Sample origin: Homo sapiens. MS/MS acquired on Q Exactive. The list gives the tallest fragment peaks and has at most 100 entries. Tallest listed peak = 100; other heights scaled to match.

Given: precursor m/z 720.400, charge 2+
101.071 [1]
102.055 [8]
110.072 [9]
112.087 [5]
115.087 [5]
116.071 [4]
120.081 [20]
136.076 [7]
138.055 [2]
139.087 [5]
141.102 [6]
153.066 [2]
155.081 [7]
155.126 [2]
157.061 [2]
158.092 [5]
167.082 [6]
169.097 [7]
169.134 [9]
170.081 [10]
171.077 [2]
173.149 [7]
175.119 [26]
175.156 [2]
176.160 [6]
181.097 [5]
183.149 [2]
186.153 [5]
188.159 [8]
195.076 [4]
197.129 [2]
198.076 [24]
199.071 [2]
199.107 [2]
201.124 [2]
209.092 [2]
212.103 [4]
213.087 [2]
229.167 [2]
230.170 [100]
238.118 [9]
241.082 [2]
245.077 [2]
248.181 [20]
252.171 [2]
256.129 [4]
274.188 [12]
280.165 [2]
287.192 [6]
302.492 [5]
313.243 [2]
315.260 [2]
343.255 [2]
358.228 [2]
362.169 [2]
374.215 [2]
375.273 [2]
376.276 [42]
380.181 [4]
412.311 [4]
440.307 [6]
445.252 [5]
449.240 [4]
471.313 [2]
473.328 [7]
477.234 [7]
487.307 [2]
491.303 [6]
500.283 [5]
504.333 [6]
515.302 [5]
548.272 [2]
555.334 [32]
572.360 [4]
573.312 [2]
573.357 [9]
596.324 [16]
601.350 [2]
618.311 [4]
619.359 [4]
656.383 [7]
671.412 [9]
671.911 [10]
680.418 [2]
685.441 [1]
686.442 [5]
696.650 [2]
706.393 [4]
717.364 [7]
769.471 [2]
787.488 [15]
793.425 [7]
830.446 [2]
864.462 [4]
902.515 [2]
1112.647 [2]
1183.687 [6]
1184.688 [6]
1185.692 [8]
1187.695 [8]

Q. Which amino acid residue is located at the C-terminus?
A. Lysine, symbol K.

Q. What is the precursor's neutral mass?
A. The m/z less the proton mass (1.00728), all multiplied by 2, is 1438.785 Da.

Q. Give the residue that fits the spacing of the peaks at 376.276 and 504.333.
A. The distance between the peaks is 128.057, which fits the residue mass of glutamine (Q), 128.059.

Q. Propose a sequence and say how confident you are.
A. [TMT6plex]-PLDTIS[Phospho]QK[TMT6plex]
Confidence: very high

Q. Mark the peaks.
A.
101.071 immonium Q
230.170 cleaved tag
376.276 y1
412.311 a2
440.307 b2
487.307 y2-17
504.333 y2
555.334 b3
573.357 y3-98
656.383 b4
671.412 prec-98^2
671.911 prec-98^2 M+1
686.442 y4-98
769.471 b5
787.488 y5-98
902.515 y6-98

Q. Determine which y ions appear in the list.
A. y1 and y2.

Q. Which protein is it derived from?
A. Brefeldin A-inhibited guanine nucleotide-exchange protein 1 (ARFGEF1, Q9Y6D6), residues 1561 to 1568.